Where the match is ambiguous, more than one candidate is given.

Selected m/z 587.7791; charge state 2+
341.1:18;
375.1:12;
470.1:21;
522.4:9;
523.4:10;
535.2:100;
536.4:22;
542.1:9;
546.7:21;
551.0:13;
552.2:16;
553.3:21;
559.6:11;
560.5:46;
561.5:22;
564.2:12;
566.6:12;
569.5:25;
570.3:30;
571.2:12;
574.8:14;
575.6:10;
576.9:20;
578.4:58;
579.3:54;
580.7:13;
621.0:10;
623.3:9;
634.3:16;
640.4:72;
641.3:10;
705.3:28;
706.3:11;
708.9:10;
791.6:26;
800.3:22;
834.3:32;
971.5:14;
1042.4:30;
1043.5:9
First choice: NILEGLC[+57.0215]GNAN, 0.99
PTMs: carbamidomethylation on C7 | Chemical formula: C47H79N15O18S | Calculated monoisotopic mass: 1173.5448 Da | Intensity explained: 50% | Measured neutral mass: 1173.544 Da | Termini: one end was not made by the enzyme
Interpreted peaks: y4 375.1 | y5 535.2 | y7 705.3 | y8 834.3 | b3 341.1 | b4 470.1 | b6 640.4 | b7 800.3 | b9 971.5 | b10 1042.4 | b6-17 623.3 | precursor-18^2 578.4 | y5 isotope 536.4 | b6 isotope 641.3 | y7 isotope 706.3

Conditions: Digested with trypsin. Fragmentation | CID. Low-resolution MS/MS; allow 0.5 m/z on fragment masses.